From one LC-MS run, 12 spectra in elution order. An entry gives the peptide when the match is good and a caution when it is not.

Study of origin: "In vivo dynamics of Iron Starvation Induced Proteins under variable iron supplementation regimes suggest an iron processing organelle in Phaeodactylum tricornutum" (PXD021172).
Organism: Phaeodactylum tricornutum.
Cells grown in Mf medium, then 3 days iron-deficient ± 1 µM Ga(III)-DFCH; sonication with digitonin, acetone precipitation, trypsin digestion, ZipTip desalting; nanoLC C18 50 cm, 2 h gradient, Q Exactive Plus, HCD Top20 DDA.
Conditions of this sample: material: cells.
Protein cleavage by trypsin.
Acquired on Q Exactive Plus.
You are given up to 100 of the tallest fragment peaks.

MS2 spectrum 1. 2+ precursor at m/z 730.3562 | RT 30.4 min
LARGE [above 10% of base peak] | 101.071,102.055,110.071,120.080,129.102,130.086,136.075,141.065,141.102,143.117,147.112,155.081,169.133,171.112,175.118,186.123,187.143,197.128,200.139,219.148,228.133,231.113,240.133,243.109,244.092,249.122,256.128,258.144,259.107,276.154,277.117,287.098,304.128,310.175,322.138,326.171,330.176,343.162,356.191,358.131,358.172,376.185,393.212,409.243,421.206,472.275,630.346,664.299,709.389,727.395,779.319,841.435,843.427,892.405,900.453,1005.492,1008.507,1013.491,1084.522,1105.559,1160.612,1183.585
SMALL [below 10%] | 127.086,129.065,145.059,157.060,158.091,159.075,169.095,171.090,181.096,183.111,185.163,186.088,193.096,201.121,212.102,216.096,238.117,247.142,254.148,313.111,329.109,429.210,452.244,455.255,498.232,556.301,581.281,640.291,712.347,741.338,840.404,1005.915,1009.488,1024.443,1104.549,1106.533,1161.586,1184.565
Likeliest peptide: EFVAD(cam)NPGTPVEK [0.90]
Intensity explained: 55% | Backbone bonds with an ion: 9 of 12 | Order not fixed by the main ion series: E1-F2, G8-T9, P10-V11
Marked peaks: y1+ +K = 147.112; y2+ +E = 276.154; y4+ +PV = 472.275; y6+ +GT = 630.346; y7+ +P = 727.395; y8+ +N = 841.435; y9+ +D(cam) = 1013.491; y10+ +A = 1084.522; y11+ +V = 1183.585; b2+ +EF = 277.117; b3+ +V = 376.185; y1-H2O+ = 129.102; y1-NH3+ = 130.086; y2-H2O+ = 258.144; y5-NH3+ = 556.301; y7-H2O+ = 709.389; b2-H2O+ = 259.107; b3-H2O+ = 358.172; b4-H2O+ = 429.210; a1+ = 102.055; a2+ = 249.122; int PG-CO = 127.086; int GT-H2O = 141.065; int VA-CO = 143.117; int PG = 155.081; int GT = 159.075; int PV-CO = 169.133; int VA = 171.112; int PV = 197.128; int NP = 212.102; int AD(cam)-CO = 216.096; int FV-CO = 219.148; int PGT-H2O = 238.117; int AD(cam) = 244.092; int FV = 247.142; int PGT = 256.128; int D(cam)N = 287.098; int PVE = 326.171; int VAD(cam) = 343.162; int AD(cam)N = 358.131; F immonium = 120.080

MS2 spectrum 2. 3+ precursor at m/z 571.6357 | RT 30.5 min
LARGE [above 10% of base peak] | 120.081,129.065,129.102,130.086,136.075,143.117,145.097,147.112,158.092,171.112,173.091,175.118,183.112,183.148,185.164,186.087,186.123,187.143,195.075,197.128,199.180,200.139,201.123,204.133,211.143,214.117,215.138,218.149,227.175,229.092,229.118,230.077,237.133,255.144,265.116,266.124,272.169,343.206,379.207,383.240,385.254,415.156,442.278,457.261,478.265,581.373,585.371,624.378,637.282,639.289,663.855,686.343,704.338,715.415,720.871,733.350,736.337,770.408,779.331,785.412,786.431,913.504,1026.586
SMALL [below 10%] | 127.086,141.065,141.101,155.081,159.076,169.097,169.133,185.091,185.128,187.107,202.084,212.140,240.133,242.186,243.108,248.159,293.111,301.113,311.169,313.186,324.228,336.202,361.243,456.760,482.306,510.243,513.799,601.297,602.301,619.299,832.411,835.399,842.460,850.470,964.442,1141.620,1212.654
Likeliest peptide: TAVNNADLKVDEVAPR picked at isotope +1 [0.90]
Intensity explained: 32% | Backbone bonds with an ion: 12 of 15 | Order not fixed by the main ion series: T1-A2, V3-N4, D11-E12
Marked peaks: y1+ +R = 175.118; y2+ +P = 272.169; y3+ +A = 343.206; y4+ +V = 442.278; y6+ +DE = 686.343; y7+ +V = 785.412; y8+ +K = 913.504; y8++ = 457.261; y9+ +L = 1026.586; y9++ = 513.799; y10+ +D = 1141.620; y11+ +A = 1212.654; y12++ +N = 663.855; y14++ +VN = 770.408; b2+ +TA = 173.091; b14++ = 720.871; y1-NH3+ = 158.092; y2-NH3+ = 255.144; b2-H2O+ = 155.081; a2+ = 145.097; int NAD = 301.113; int NNAD = 415.156

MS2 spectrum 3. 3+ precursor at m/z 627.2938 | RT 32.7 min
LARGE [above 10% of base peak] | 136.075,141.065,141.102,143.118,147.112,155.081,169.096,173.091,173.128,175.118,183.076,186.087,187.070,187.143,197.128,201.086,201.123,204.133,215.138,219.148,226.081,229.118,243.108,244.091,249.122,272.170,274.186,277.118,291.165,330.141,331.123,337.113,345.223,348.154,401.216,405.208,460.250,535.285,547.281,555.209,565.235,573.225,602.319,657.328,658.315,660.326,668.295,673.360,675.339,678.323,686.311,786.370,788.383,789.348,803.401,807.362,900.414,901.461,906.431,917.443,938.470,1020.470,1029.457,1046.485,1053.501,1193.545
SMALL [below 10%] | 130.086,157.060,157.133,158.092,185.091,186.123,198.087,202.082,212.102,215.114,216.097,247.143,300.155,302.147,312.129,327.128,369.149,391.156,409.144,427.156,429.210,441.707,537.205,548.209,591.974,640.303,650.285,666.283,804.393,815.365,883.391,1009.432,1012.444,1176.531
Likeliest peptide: GAGGSGGEIFENQQSDAVR picked at isotope +1 [0.99]
Intensity explained: 44% | Backbone bonds with an ion: 14 of 18 | Order not fixed by the main ion series: G1-G3, G6-E8
Marked peaks: y1+ +R = 175.118; y2+ +V = 274.186; y3+ +A = 345.223; y4+ +D = 460.250; y5+ +S = 547.281; y6+ +Q = 675.339; y7+ +Q = 803.401; y8+ +N = 917.443; y9+ +E = 1046.485; y10+ +F = 1193.545; b3+ +GAG = 186.087; b4+ +G = 243.108; b5+ +S = 330.141; b8+ +GGE = 573.225; b9+ +I = 686.311; y6-H2O+ = 657.328; y6-NH3+ = 658.315; y7-NH3+ = 786.370; y8-NH3+ = 900.414; y9-NH3+ = 1029.457; y10-NH3+ = 1176.531; b5-H2O+ = 312.129; b6-H2O+ = 369.149; b8-H2O+ = 555.209; b9-H2O+ = 668.295; b10-H2O+ = 815.365; a3+ = 158.092; a4+ = 215.114; a5+ = 302.147; int GGS = 202.082; int GGE-H2O = 226.081; int GGE = 244.091; int GEI = 300.155; int QSD = 331.123

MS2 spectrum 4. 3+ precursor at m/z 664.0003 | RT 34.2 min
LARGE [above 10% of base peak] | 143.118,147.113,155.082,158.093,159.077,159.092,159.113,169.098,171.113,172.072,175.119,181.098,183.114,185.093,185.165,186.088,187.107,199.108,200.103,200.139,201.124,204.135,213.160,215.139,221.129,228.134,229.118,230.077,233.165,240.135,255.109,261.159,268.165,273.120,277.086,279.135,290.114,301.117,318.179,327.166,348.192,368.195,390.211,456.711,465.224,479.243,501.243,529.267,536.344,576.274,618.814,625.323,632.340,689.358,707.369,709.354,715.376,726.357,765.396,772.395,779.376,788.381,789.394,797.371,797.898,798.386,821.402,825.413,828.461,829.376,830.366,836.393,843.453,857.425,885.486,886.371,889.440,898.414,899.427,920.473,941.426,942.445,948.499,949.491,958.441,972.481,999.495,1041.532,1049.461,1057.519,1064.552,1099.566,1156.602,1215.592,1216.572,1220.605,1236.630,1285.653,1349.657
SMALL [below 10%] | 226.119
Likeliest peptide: IVNDAKEGDVIM(ox)LE(cam)NTR [0.75]
Marked peaks: y1+ +R = 175.119; y3+ +NT = 390.211; y4+ +E(cam) = 576.274; y5+ +L = 689.358; y6+ +M(ox) = 836.393; y7+ +I = 949.491; y10+ +GDV = 1220.605; y11+ +E = 1349.657; y15++ = 889.440; b2+ +IV = 213.160; b9+ = 942.445; b10+ +V = 1041.532; y1-NH3+ = 158.093; y6-CH4SO+ = 772.395; y7-CH4SO+ = 885.486; y10-CH4SO+ = 1156.602; y15-CH4SO++ = 857.425; b16-H2O++ = 899.427; a2+ = 185.165; int NDA = 301.117

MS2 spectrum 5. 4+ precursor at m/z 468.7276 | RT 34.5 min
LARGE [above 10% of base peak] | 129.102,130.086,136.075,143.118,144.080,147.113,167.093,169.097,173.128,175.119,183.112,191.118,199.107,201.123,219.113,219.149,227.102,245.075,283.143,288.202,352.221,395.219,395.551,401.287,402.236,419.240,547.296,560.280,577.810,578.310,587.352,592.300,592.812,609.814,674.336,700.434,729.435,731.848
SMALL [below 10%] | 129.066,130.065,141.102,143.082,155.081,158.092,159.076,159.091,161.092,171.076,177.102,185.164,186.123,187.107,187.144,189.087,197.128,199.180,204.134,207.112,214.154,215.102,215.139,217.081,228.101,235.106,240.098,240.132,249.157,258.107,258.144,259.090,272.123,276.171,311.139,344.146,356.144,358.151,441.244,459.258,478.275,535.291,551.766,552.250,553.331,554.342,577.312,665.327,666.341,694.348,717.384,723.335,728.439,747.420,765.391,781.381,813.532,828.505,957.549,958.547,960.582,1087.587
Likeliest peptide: YFVDEVDED(cam)KRPFR [0.25]; or YFVDEVDE(cam)DKRPFR [0.25]; or YFVDEVD(cam)EDKRPFR [0.25]
Same sequence; the site is what is uncertain.
Marked peaks for the first candidate: y1+ +R = 175.119; y3+ +PF = 419.240; y5++ +KR = 352.221; y8++ +DED(cam) = 560.280; y9++ +V = 609.814; y10++ +E = 674.336; y11++ +D = 731.848; y12++ +V = 781.381; b2+ +YF = 311.139; y1-NH3+ = 158.092; y8-NH3++ = 551.766; y10-H2O++ = 665.327; y11-NH3++ = 723.335; a2+ = 283.143; int VDE = 344.146; Y immonium = 136.075

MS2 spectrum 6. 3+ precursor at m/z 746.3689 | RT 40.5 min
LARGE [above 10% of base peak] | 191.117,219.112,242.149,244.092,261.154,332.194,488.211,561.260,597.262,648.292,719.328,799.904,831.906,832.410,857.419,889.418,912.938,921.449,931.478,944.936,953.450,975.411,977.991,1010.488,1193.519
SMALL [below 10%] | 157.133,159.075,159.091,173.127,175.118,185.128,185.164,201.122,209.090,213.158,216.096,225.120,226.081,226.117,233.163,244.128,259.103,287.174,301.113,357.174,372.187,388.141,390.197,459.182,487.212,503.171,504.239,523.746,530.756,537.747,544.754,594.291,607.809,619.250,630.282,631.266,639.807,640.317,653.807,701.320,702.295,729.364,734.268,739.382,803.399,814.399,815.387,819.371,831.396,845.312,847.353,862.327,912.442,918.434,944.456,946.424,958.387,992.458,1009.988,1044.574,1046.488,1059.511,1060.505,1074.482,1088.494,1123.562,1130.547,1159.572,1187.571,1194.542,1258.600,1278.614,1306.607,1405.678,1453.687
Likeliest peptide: AFIQDGEREM(ox)IVLASGNENK [0.99]
Intensity explained: 75% | Backbone bonds with an ion: 15 of 19 | Termini: one end was not made by the enzyme | Order not fixed by the main ion series: A1-F2, E7-E9, N19-K20
Marked peaks: y2+ +NK = 261.154; y3+ +E = 390.197; y4+ +N = 504.239; y5+ +G = 561.260; y6+ +S = 648.292; y7+ +A = 719.328; y8+ +L = 832.410; y9+ +V = 931.478; y10+ +I = 1044.574; y14++ = 803.399; y15++ +G = 831.906; y16++ +D = 889.418; y17++ +Q = 953.450; y18++ +I = 1009.988; b2+ +AF = 219.112; b3+ +I = 332.194; b9+ = 1046.488; b9++ = 523.746; b10+ +M(ox) = 1193.519; b10++ = 597.262; b11+ +I = 1306.607; b11++ = 653.807; b12+ +V = 1405.678; y2-NH3+ = 244.128; y3-H2O+ = 372.187; y4-NH3+ = 487.212; y6-H2O+ = 630.282; y6-NH3+ = 631.266; y7-H2O+ = 701.320; y7-NH3+ = 702.295; y8-H2O+ = 814.399; y8-NH3+ = 815.387; y15-CH4SO++ = 799.904; y16-CH4SO++ = 857.419; y17-CH4SO++ = 921.449; y17-NH3++ = 944.936; y18-CH4SO++ = 977.991; a2+ = 191.117; a11+ = 1278.614; int LA-CO = 157.133; int AS = 159.075; int LA = 185.128; int IV-CO = 185.164; int IV = 213.158; int ASG = 216.096; int IQ = 242.149; int QD = 244.092; int SGN = 259.103; int QDG = 301.113; int IQD = 357.174; int SGNE = 388.141; y18++ iso1 = 1010.488

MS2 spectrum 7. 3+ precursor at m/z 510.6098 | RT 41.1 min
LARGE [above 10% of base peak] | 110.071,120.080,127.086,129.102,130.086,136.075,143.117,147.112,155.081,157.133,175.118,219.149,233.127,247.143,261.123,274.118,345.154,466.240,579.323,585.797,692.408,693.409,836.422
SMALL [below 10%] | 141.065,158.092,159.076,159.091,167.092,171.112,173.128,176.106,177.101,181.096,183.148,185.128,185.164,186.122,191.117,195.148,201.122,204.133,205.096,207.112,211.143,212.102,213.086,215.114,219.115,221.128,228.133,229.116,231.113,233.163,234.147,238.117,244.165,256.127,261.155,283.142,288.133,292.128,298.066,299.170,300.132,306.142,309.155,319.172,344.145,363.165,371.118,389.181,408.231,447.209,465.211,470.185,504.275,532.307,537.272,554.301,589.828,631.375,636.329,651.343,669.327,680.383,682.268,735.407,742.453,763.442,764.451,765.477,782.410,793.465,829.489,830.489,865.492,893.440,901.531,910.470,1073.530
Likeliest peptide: VFIPYQIDH(cam)NVK [0.70]
Marked peaks: y1+ +K = 147.112; y4+ +H(cam)NV = 554.301; y5+ +D = 669.327; y6+ +I = 782.410; y7+ +Q = 910.470; y8+ +Y = 1073.530; y8++ = 537.272; b2+ +VF = 247.143; b9++ = 585.797; y1-H2O+ = 129.102; y1-NH3+ = 130.086; y7-NH3+ = 893.440; a2+ = 219.149; int PYQ = 389.181; H immonium = 110.071; F immonium = 120.080; Y immonium = 136.075

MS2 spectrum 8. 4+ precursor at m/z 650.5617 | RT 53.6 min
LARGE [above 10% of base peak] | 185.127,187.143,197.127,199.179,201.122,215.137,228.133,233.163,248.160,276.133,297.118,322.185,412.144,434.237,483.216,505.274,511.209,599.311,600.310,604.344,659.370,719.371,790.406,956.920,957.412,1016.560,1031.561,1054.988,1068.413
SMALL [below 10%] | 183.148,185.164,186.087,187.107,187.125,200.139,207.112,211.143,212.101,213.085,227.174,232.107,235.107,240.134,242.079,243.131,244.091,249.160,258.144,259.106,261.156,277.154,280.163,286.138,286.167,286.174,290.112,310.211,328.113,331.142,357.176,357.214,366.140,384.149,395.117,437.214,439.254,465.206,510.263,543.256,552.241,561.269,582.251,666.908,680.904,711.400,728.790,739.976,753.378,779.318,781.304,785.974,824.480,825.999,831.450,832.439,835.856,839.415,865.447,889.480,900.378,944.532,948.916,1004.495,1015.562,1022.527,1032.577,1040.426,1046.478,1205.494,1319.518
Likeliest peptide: TLFQPVLELTHNHGTENDDDFR picked at isotope +1 [0.99]
Intensity explained: 27% | Backbone bonds with an ion: 14 of 21 | Order not fixed by the main ion series: T1-L2, F3-Q4, P5-V6, G14-E16, N17-D18, F21-R22
Marked peaks: y2+ +FR = 322.185; y3+ +D = 437.214; y4+ +D = 552.241; y6+ +ND = 781.304; y9+ +GTE = 1068.413; y10+ +H = 1205.494; y11+ +N = 1319.518; y12++ +H = 728.790; y13++ +T = 779.318; y14++ +L = 835.856; y15++ +E = 900.378; y16++ +L = 956.920; y18++ +PV = 1054.988; b2+ +TL = 215.137; y18-NH3++ = 1046.478; b2-H2O+ = 197.127; a2+ = 187.143; int PVL = 310.211; int PVLE = 439.254

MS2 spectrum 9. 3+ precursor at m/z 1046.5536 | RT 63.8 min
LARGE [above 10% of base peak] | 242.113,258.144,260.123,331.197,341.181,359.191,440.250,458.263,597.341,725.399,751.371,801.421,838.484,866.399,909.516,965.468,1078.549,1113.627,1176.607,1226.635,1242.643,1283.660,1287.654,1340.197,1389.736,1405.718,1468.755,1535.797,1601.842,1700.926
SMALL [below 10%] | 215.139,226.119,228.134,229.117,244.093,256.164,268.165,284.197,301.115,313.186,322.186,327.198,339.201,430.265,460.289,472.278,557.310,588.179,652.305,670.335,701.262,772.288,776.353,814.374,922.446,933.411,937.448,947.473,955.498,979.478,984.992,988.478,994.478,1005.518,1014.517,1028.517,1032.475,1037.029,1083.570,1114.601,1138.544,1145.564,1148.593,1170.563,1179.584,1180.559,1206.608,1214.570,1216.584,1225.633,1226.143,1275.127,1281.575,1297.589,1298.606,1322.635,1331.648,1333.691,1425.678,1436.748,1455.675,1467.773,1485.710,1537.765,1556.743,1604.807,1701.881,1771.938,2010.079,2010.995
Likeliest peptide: TTGVVLDVGEGVTHAVPVYEGFALQHSVVR picked at isotope +1 [0.99]
Intensity explained: 64% | Backbone bonds with an ion: 21 of 29 | Order not fixed by the main ion series: G9-E10, T13-H14, P17-V18, G21-F22, S27-R30
Marked peaks: y4+ = 460.289; y5+ +H = 597.341; y6+ +Q = 725.399; y7+ +L = 838.484; y8+ +A = 909.516; y10+ +GF = 1113.627; y10++ = 557.310; y11+ +E = 1242.643; y12+ +Y = 1405.718; y14+ +PV = 1601.842; y14++ = 801.421; y15+ +V = 1700.926; y16+ +A = 1771.938; y18+ +TH = 2010.079; y18++ = 1005.518; y20++ +GV = 1083.570; y22++ +GE = 1176.607; y23++ +V = 1226.143; y24++ +D = 1283.660; y25++ +L = 1340.197; y26++ +V = 1389.736; y28++ +GV = 1467.773; b3+ +TTG = 260.123; b4+ +V = 359.191; b5+ +V = 458.263; b11+ = 1028.517; b15+ = 1436.748; b16+ +V = 1535.797; b24++ = 1206.608; y11-NH3+ = 1225.633; y24-NH3++ = 1275.127; b3-H2O+ = 242.113; b4-H2O+ = 341.181; b5-H2O+ = 440.250; a4+ = 331.197; a5+ = 430.265; int LD = 229.117; int GEG = 244.093; int GVV = 256.164; int TGV = 258.144; int AVP = 268.165; int ALQ = 313.186; y23++ iso1 = 1226.635

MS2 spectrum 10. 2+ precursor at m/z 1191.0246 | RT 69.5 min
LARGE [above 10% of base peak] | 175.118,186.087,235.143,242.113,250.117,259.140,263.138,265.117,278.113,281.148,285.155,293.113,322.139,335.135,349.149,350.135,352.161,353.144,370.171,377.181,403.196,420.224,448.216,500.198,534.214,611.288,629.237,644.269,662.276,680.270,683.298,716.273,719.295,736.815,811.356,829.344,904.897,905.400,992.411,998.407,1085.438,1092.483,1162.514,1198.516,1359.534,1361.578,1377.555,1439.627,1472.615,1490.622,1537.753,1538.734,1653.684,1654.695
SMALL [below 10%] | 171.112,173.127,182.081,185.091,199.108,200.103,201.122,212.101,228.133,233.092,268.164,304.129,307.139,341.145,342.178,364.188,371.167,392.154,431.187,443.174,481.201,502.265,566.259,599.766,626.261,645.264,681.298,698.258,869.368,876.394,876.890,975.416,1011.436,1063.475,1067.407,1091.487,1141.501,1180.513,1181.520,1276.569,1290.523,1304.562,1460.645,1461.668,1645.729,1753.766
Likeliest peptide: YEPGSQPSEE(cam)ESLYVANYVY [0.30]; or YEPGSQPSEEE(cam)SLYVANYVY [0.30]; or YEPGSQPSE(cam)EESLYVANYVY [0.10]
Same sequence; the site is what is uncertain.
Marked peaks for the first candidate: y1+ +Y = 182.081; y2+ +V = 281.148; b2+ +YE = 293.113; b5+ +PGS = 534.214; b6+ +Q = 662.276; b9+ +PSE = 975.416; b11+ +E(cam)E = 1290.523; b12+ +S = 1377.555; b13+ +L = 1490.622; b14+ +Y = 1653.684; y2-H2O+ = 263.138; b6-H2O+ = 644.269; b8-NH3+ = 829.344; b12-H2O+ = 1359.534; b13-H2O+ = 1472.615; a2+ = 265.117; b14+ iso1 = 1654.695

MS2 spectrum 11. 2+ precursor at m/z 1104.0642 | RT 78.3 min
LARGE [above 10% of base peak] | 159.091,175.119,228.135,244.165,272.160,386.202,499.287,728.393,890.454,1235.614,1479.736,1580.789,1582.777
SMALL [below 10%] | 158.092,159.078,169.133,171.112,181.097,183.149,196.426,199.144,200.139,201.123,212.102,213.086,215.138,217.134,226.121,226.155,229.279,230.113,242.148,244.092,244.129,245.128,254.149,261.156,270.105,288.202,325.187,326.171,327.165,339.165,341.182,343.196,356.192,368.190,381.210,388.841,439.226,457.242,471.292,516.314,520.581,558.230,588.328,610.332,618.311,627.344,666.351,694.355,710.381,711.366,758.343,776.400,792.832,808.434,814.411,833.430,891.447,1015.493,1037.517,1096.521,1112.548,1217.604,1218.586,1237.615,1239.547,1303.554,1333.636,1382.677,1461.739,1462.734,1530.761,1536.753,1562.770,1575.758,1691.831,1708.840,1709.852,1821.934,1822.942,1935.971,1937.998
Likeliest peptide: (cam)-TLNLQTPFPTFGGSTGGWLR [0.85]
Intensity explained: 80% | Backbone bonds with an ion: 15 of 19 | Order not fixed by the main ion series: P9-T10, S14-T15, G16-W18
Marked peaks: y1+ +R = 175.119; y2+ +L = 288.202; y5+ +GGW = 588.328; y7+ +ST = 776.400; y8+ +G = 833.430; y9+ +G = 890.454; y10+ +F = 1037.517; y12+ +PT = 1235.614; y12++ = 618.311; y13+ +F = 1382.677; y14+ +P = 1479.736; y15+ +T = 1580.789; y16+ +Q = 1708.840; y17+ +L = 1821.934; y18+ +N = 1935.971; b1+ +(cam)-T = 159.078; b2+ +L = 272.160; b3+ +N = 386.202; b4+ +L = 499.287; b5+ +Q = 627.344; b6+ +T = 728.393; y1-NH3+ = 158.092; y12-H2O+ = 1217.604; y12-NH3+ = 1218.586; y14-H2O+ = 1461.739; y15-H2O+ = 1562.770; y16-NH3+ = 1691.831; b2-H2O+ = 254.149; b3-H2O+ = 368.190; b6-H2O+ = 710.381; b6-NH3+ = 711.366; a2+ = 244.165; a4+ = 471.292; int LN-CO = 200.139; int QT-H2O = 212.102; int PF-CO = 217.134; int LN = 228.135; int QT = 230.113; int LQ = 242.148; int PF = 245.128; int LQT-H2O = 325.187; int QTP = 327.165; int LQT = 343.196; int NLQ = 356.192; int NLQT = 457.242; W immonium = 159.091; y16+ iso1 = 1709.852; y17+ iso1 = 1822.942

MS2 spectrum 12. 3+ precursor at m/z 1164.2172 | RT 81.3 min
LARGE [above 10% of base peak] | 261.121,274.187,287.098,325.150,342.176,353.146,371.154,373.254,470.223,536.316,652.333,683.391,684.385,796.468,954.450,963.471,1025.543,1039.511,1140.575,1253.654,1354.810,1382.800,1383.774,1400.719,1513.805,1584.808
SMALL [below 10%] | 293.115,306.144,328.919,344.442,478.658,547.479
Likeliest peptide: NVQIGDPSREEEDSGYEALFIDNDIFYVVR picked at isotope +1 [0.90]
Intensity explained: 59% | Backbone bonds with an ion: 11 of 29 | Order not fixed by the main ion series: N1-Q3, I4-A18, N23-D24, V29-R30
Marked peaks: y2+ +VR = 274.187; y3+ +V = 373.254; y4+ +Y = 536.316; y5+ +F = 683.391; y6+ +I = 796.468; y8+ +ND = 1025.543; y9+ +D = 1140.575; y10+ +I = 1253.654; y11+ +F = 1400.719; y12+ +L = 1513.805; b3+ +NVQ = 342.176; b3-NH3+ = 325.150; int YE = 293.115